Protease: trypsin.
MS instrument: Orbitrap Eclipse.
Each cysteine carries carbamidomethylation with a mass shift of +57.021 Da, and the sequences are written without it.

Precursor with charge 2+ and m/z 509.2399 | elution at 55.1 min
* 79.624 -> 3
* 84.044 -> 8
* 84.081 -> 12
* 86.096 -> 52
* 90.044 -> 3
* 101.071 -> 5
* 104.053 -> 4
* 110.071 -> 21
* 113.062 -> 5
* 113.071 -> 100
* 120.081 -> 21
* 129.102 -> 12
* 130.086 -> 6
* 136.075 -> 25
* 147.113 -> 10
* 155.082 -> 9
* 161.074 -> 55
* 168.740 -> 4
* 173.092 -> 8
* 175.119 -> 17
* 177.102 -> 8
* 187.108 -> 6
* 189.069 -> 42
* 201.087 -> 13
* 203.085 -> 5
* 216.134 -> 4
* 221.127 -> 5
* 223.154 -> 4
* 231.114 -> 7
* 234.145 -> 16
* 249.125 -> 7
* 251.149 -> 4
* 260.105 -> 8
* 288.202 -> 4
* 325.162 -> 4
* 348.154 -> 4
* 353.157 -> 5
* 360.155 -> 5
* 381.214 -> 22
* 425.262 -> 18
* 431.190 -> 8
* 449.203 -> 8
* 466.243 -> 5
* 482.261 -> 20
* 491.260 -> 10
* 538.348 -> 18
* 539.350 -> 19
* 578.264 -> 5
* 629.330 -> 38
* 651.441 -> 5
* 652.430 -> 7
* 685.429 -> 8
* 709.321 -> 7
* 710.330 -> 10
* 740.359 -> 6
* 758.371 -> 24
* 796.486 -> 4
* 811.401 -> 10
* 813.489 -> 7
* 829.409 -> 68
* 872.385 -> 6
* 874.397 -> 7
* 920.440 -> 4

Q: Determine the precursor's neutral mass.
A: 1016.465 Da, found by subtracting 1.00728 from the m/z and multiplying the difference by 2.

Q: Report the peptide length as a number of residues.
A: 9 amino acid residues.

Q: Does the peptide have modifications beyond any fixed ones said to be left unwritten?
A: No, none.

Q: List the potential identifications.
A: GMAEFTFSK (prob. 99%)

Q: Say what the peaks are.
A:
| m/z | ion |
|---|---|
| 147.113 | y1 |
| 234.145 | y2 |
| 381.214 | y3 |
| 482.261 | y4 |
| 629.330 | y5 |
| 758.371 | y6 |
| 829.409 | y7 |
| 189.069 | b2 |
| 260.105 | b3 |
| 129.102 | y1-H2O |
| 130.086 | y1-NH3 |
| 216.134 | y2-H2O |
| 740.359 | y6-H2O |
| 811.401 | y7-H2O |
| 161.074 | a2 |
| 173.092 | internal-AE-CO |
| 201.087 | internal-AE |
| 203.085 | internal-MA |
| 221.127 | internal-FT-CO |
| 231.114 | internal-FT-H2O |
| 249.125 | internal-FT |
| 348.154 | internal-AEF |
| 449.203 | internal-AEFT |
| 84.044 | immonium E-H2O |
| 84.081 | immonium K-NH3 |
| 104.053 | immonium M |
| 120.081 | immonium F |
Likely also present: TGGHLGADYIIHLR (3+), giving y1 175.119, y2 288.202, b4 353.157, y3 425.262, b5 466.243, y4 538.348, b9 872.385